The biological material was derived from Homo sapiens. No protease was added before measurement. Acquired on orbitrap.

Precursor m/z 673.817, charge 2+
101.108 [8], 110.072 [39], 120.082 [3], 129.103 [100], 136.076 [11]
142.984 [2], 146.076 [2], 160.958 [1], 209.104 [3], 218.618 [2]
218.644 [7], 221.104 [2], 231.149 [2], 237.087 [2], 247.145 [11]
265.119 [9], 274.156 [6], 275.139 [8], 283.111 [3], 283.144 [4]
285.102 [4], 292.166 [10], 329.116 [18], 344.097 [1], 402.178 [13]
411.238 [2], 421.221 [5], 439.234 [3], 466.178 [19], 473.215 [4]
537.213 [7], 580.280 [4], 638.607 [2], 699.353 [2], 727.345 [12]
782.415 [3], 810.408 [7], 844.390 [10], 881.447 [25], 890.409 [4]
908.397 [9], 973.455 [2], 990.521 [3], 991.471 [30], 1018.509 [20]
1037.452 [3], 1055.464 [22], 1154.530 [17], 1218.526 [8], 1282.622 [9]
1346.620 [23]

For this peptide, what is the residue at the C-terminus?
Tyrosine, Y.

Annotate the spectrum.
H immonium 110.072
y9-CH4SO 991.471
b8 881.447
precursor 1346.620
y9 1055.464
b9 1018.509
y3 466.178
y2 329.116
y10-CH4SO 1154.530
y3-CH4SO 402.178
Y immonium 136.076
y8-CH4SO 844.390
b2 292.166
y2-CH4SO 265.119
y8 908.397
y10 1218.526
a1 101.108
b2-NH3 275.139
b7 810.408
y4 537.213
b2-H2O 274.156
b3-H2O 421.221
y4-CH4SO 473.215
b5-H2O 2+ 283.144
int(HM(+15.99)) 285.102
a9 990.521
int(AH) 209.104
b3 439.234
y9-H2O 1037.452
F immonium 120.082
a7 782.415
a3 411.238

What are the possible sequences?
KYFGSNIAHM(+15.99)Y (99%)

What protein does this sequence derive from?
Lysine-specific demethylase 4C (KDM4C, Q9H3R0), residues 956 to 966.

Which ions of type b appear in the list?
b2, b3, b7, b8 and b9.

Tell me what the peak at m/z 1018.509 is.
The ion b9 gives the peak at m/z 1018.509; it corresponds to the first 9 residues (KYFGSNIAH), charge 1+.